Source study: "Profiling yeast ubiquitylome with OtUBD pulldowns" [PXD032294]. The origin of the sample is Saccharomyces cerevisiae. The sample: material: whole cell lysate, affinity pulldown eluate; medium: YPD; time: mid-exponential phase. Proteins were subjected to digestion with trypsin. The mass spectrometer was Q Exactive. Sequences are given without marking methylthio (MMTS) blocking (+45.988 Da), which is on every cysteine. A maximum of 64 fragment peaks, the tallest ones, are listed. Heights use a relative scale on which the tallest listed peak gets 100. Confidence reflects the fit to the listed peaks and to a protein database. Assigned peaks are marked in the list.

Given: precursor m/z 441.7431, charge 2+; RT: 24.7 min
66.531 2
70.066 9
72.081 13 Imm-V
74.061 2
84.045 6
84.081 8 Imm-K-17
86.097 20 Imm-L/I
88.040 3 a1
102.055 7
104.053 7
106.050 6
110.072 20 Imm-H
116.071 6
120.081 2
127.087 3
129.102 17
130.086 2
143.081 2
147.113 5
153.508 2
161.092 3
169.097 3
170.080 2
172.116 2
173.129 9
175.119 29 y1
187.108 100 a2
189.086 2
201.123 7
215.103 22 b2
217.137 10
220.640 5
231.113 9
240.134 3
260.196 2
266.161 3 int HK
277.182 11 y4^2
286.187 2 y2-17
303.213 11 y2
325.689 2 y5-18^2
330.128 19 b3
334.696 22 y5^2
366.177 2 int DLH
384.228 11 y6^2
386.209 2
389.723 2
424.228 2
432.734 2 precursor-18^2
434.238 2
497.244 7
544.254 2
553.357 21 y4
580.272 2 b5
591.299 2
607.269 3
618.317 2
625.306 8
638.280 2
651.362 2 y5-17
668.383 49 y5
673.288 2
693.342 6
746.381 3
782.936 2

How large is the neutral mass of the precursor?
881.472 Da, obtained as 2 × (m/z − 1.00728).

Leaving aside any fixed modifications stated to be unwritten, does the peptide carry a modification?
Negative.

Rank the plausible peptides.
{"DVDLHKR": "highly likely"}

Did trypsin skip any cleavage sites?
The missed-cleavage count is 1, with no cut after K6.

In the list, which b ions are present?
b2, b3 and b5.

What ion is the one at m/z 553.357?
The peak at m/z 553.357 comes from y4, that is, the last 4 residues (LHKR), charge 1+.